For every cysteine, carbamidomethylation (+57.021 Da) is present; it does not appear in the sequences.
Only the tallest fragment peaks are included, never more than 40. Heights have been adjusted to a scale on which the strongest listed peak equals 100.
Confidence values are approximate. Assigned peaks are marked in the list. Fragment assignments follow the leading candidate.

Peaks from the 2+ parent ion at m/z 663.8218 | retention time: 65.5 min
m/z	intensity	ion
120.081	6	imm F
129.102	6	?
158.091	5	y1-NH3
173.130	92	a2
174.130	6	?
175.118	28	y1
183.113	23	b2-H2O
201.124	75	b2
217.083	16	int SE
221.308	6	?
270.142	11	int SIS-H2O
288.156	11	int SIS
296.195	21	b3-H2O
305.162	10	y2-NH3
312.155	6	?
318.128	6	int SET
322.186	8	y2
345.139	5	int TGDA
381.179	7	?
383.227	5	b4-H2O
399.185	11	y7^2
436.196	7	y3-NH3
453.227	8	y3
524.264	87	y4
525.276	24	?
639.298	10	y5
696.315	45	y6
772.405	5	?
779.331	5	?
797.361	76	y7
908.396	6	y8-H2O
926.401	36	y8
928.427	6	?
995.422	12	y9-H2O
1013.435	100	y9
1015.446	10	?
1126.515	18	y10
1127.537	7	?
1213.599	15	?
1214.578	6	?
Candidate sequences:
  ISISETGDAMFR: very strong
Modified residues: none
Formula: C56H91N15O20S
Explained intensity: 87%
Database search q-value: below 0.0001
Source protein: Phosphoenolpyruvate-protein phosphotransferase (ptsI, A0A0H2ZMY1)
Residues the ladder does not order: I1-S2

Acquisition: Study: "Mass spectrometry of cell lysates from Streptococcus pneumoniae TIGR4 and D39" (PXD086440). Organisms in this study: Streptococcus pneumoniae TIGR4 and Streptococcus pneumoniae D39. Sample conditions: strain: TIGR4; genotype: wild type; material: cell lysate; extract: size-exclusion fractions 4-5, >10 kDa, SDS-PAGE band. enzyme=trypsin. Spectra from Q Exactive HF.